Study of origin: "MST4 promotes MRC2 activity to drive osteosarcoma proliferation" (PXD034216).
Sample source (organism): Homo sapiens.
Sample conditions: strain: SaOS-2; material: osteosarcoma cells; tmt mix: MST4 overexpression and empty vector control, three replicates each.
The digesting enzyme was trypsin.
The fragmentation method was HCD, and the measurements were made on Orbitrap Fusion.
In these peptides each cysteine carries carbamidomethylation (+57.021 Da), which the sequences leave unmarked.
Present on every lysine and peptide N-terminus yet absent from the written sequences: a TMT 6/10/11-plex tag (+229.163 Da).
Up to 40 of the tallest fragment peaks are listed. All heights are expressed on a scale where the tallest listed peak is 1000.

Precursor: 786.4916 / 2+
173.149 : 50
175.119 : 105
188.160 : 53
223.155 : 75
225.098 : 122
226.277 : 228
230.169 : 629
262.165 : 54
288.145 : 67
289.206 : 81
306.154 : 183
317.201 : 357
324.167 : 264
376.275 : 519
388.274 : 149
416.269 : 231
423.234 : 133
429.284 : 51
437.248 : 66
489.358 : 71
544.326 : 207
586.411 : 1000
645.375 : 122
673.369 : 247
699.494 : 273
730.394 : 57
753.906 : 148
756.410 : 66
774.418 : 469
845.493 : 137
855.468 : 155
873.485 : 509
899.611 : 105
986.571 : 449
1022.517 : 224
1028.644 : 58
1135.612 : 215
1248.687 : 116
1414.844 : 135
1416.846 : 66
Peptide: SVQETVLPIK, very strong, 99%
Chemical formula: C66[13C]8H128N14[15N]2O20; Monoisotopic mass: 1570.9700 Da; Precursor error: -0.9 ppm; Bonds covered: 9 of 9; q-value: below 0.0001; Species: Homo sapiens; Precursor neutral mass: 1570.969 Da
Peak annotations:
m/z 376.28: y1 +K
m/z 489.36: y2 +I
m/z 586.41: y3 +P
m/z 699.49: y4 +L
m/z 899.61: y6 +TV
m/z 1028.64: y7 +E
m/z 317.20: b1 +S
m/z 416.27: b2 +V
m/z 544.33: b3 +Q
m/z 673.37: b4 +E
m/z 774.42: b5 +T
m/z 873.49: b6 +V
m/z 986.57: b7 +L
m/z 756.41: b5-H2O
m/z 855.47: b6-H2O
m/z 289.21: a1
m/z 388.27: a2
m/z 645.38: a4
m/z 845.49: a6
m/z 230.17: cleaved tag